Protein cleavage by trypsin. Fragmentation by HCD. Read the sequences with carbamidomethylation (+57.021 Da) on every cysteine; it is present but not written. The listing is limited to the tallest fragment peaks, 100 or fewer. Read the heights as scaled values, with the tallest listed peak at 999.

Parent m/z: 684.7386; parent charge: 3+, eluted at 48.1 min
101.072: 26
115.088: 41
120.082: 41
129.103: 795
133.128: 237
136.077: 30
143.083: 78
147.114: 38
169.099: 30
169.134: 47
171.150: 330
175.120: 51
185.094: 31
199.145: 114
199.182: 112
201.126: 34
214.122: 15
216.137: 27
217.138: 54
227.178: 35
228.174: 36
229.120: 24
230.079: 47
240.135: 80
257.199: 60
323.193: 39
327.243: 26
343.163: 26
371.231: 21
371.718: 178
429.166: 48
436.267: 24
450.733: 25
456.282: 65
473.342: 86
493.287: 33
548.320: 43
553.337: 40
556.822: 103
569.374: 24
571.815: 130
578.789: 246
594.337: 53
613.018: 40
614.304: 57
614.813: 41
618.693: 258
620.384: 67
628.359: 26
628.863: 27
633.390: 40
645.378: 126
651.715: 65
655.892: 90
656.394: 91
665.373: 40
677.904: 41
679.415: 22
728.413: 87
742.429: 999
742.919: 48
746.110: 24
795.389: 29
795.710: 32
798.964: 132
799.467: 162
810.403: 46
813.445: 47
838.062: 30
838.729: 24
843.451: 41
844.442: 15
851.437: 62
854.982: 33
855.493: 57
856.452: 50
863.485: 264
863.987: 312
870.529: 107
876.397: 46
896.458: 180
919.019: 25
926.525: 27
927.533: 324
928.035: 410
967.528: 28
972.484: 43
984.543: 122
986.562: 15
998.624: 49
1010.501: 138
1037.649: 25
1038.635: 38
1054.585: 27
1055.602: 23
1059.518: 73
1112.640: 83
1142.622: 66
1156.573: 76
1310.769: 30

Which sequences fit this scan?
VVKELEDLQKKPPPYLR [confident]

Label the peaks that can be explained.
175.12	y1
548.32	y4
645.38	y5
323.19	y5++
742.43	y6
371.72	y6++
870.53	y7
998.62	y8
620.38	y10++
677.90	y11++
798.96	y13++
863.49	y14++
927.53	y15++
618.69	y15+++
651.72	y16+++
199.15	b2
327.24	b3
456.28	b4
569.37	b5
813.45	b7
926.53	b8
1054.59	b9
1310.77	b11
655.89	b11++
628.36	y5-NH3
854.98	y14-NH3++
919.02	y15-NH3++
171.15	a2
371.23	internal KEL
101.07	imm. Q
136.08	imm. Y
656.39	b11++ iso1
799.47	y13++ iso1
863.99	y14++ iso1
928.04	y15++ iso1